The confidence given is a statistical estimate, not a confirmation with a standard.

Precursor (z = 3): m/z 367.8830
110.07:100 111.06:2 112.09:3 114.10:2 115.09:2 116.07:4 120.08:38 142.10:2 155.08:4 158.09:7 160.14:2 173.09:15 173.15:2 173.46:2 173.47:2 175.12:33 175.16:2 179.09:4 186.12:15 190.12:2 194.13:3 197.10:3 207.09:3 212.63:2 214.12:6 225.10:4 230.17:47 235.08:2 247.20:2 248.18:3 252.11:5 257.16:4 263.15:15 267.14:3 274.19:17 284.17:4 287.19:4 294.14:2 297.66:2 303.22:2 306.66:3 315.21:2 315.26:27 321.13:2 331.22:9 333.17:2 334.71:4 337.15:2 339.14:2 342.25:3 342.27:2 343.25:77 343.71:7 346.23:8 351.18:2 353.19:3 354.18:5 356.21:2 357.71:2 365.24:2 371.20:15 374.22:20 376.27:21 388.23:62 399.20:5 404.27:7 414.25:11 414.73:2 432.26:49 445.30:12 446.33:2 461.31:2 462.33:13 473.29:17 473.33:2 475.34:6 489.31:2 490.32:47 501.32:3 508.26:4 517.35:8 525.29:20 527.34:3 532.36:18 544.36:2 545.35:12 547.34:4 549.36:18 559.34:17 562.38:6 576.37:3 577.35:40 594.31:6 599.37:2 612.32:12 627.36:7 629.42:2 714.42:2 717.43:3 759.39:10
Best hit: (tmt)-LFSHNVR 99%
Mods: a TMT 6/10/11-plex tag on the N-terminus | Elemental formula: C47[13C]4H81N14[15N]O12 | Calculated mass: 1100.6294 Da | Precursor error: -2.0 ppm | Intensity explained: 66% | From protein: AMP deaminase (CTHT_0003200, G0RZJ7) | Residues: 666-672 | Measured neutral mass: 1100.627 Da | Order taken from the database: none
Marked peaks: 175.12: y1, 274.19: y2, 388.23: y3, 525.29: y4, 263.15: y4(2+), 612.32: y5, 306.66: y5(2+), 759.39: y6, 343.25: b1, 490.32: b2, 577.35: b3, 357.71: b4(2+), 414.73: b5(2+), 158.09: y1-17, 257.16: y2-17, 371.20: y3-17, 508.26: y4-17, 594.31: y5-18, 297.66: y5-18(2+), 559.34: b3-18, 315.26: a1, 462.33: a2, 549.36: a3, 186.12: internal NV-28, 197.10: internal SH-28, 207.09: internal SH-18, 214.12: internal NV, 225.10: internal SH, 252.11: internal HN, 321.13: internal SHN-18, 339.14: internal SHN, 351.18: internal HNV, 110.07: Imm-H, 112.09: Imm-R-17, 120.08: Imm-F, 230.17: intact tag
Probable second peptide in the scan: (tmt)-GSVPGVK(tmt)/3 at m/z 367.90, with 374.22: b2, 376.27: y1, 473.29: b3, 475.34: y2, 532.36: y3, 627.36: b5, 629.42: y4

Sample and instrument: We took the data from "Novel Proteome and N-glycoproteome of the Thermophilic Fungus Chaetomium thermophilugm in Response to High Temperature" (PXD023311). Sample: Thermochaetoides thermophila. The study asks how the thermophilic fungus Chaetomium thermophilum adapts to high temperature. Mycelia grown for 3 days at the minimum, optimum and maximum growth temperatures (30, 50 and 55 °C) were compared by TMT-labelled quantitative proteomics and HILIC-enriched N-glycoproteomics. Conditions of this sample: strain: CGMCC 3.17990; material: mycelium; medium: CCM medium; time: 3 days growth; temperature: 30, 50 and 55 °C mixed in one TMT set; fraction: 16. Digestion: trypsin. Mass spectrometer Q Exactive Plus, fragmentation HCD.